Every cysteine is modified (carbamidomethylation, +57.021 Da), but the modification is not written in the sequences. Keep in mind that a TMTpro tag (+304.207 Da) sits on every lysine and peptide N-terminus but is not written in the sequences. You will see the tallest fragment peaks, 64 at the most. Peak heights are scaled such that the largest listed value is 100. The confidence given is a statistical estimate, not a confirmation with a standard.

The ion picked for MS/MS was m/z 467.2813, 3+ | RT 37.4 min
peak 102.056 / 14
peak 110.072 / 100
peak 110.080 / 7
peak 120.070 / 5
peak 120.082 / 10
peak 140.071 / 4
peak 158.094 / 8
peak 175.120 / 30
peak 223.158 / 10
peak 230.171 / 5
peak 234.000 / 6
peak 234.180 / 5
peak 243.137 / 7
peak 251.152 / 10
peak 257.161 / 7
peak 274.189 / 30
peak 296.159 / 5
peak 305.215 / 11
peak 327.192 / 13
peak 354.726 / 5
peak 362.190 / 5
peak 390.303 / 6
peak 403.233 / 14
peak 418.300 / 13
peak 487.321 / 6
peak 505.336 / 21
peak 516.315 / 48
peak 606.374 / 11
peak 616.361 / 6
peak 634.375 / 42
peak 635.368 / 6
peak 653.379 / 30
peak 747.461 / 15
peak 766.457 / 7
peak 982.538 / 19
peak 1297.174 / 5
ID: LSELHLEVR (almost certain, 99%)
Chemical formula: C56[13C]7H107N15[15N]2O18
Calculated mass: 1398.8156 Da
Mass error: +4.6 ppm
Share of listed intensity explained: 87%
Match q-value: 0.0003
Species: Mus musculus
Neutral mass: 1398.822 Da
Order taken from the database: none
Interpreted peaks:
| m/z | ion |
|---|---|
| 110.07 | immonium H |
| 516.32 | y4 |
| 634.38 | b3 |
| 175.12 | y1 |
| 274.19 | y2 |
| 653.38 | y5 |
| 505.34 | b2 |
| 982.54 | y8 |
| 747.46 | b4 |
| 403.23 | y3 |
| 102.06 | immonium E |
| 418.30 | b1 |
| 327.19 | y5 2+ |
| 305.22 | whole tag |
| 223.16 | int. LH-CO |
| 251.15 | int. LH |
| 158.09 | y1-NH3 |
| 766.46 | y6 |
| 243.14 | int. EL |
| 257.16 | y2-NH3 |
| 487.32 | b2-H2O |
| 635.37 | y5-H2O |
| 616.36 | b3-H2O |
| 390.30 | a1 |

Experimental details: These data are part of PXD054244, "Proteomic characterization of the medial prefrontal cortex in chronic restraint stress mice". Species sampled: Mus musculus. Recorded for this sample: material: medial prefrontal cortex. Proteins were cut into peptides with trypsin. Instrument for these spectra: Orbitrap Fusion Lumos.